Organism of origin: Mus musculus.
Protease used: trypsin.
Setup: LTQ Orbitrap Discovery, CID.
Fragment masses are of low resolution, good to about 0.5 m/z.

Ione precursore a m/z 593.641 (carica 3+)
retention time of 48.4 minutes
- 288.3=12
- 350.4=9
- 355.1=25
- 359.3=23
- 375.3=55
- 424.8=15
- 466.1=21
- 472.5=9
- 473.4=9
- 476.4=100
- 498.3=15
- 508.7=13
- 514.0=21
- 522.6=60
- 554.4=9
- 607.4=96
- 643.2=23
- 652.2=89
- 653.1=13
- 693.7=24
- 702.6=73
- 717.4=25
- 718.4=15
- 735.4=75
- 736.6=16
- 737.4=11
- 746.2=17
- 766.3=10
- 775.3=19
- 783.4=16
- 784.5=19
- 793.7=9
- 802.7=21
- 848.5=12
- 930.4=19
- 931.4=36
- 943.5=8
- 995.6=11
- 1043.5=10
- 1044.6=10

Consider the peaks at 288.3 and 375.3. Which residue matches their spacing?
Gap 87.0: serine (S), residue mass 87.0.

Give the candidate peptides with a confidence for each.
DDPKNTLFLQMTSLR
Conf.: confident

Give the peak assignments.
mz,ion
288.3,y2
375.3,y3
424.8,y7++
476.4,y4
498.3,y8++
514.0,b9-H2O++
522.6,b9++
607.4,y5
652.2,b11++
702.6,b12++
735.4,y6
736.6,y6 13C
775.3,y13++
784.5,b7
848.5,y7
931.4,b8
995.6,y8